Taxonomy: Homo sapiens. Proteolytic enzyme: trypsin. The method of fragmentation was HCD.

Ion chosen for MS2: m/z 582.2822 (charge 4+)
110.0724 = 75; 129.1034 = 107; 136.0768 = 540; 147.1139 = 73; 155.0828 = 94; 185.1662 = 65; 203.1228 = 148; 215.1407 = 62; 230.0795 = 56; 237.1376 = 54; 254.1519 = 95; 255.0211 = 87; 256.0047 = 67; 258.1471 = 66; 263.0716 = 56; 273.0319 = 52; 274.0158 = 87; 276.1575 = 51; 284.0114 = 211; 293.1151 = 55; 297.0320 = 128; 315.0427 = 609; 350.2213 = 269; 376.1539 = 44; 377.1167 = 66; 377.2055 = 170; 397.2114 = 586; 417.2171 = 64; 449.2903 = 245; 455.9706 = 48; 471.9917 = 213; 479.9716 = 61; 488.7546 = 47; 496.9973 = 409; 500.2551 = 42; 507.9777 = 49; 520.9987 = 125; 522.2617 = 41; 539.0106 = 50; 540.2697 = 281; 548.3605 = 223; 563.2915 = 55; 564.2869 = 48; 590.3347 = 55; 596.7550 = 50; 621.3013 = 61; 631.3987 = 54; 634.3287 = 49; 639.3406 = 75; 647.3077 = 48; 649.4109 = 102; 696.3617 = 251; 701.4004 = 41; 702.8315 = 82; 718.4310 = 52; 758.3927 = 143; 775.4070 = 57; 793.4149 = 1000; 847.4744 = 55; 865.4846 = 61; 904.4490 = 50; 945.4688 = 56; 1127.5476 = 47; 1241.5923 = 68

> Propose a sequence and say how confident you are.
VIHVVTSEM[Oxidation]DNYEPGVYTEK
Conf.: high, 99%

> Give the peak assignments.
110.0724 (imm. H), 129.1034 (y1-H2O), 136.0768 (imm. Y), 147.1139 (y1), 155.0828 (internal PG), 185.1662 (a2), 230.0795 (internal DN), 237.1376 (internal HV), 254.1519 (internal PGV), 258.1471 (y2-H2O), 263.0716 (internal M[Oxidation]D), 276.1575 (y2), 293.1151 (internal YE), 350.2213 (b3), 377.1167 (internal M[Oxidation]DN), 377.2055 (y3), 397.2114 (y7++), 417.2171 (internal PGVY), 449.2903 (b4), 522.2617 (y4-H2O), 540.2697 (y4), 548.3605 (b5), 621.3013 (b11++), 631.3987 (b6-H2O), 639.3406 (y5), 647.3077 (internal PGVYTE), 649.4109 (b6), 696.3617 (y6), 702.8315 (b12++), 718.4310 (b7-H2O), 775.4070 (y7-H2O), 793.4149 (y7), 847.4744 (b8-H2O), 865.4846 (b8), 904.4490 (y8-H2O), 1127.5476 (b10), 1241.5923 (b11)

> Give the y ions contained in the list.
y1, y2, y3, y4, y5, y6 and y7.